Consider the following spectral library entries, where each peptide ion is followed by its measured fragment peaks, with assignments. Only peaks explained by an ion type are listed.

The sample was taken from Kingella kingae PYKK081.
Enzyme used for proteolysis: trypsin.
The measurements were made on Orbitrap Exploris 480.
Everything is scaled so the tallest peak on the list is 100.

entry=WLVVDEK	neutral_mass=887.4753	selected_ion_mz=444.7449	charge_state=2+
|mz|Intensity|annotation|
|---:|---:|---:|
|129.102|34|y1-H2O|
|130.086|12|y1-NH3|
|147.113|29|y1|
|159.092|100|immonium W|
|171.150|5|int(VV-CO)|
|185.165|6|int(LV-CO)|
|199.145|9|int(VV)|
|213.161|14|int(LV)|
|215.103|6|int(VD)|
|245.078|6|int(DE)|
|258.145|46|y2-H2O|
|272.176|72|a2|
|276.156|63|y2|
|300.172|15|b2|
|314.171|10|int(VVD)|
|391.182|48|y3|
|436.229|6|precursor-NH3++|
|490.250|41|y4|
|589.320|68|y5|
|702.403|51|y6|
How sure: 99%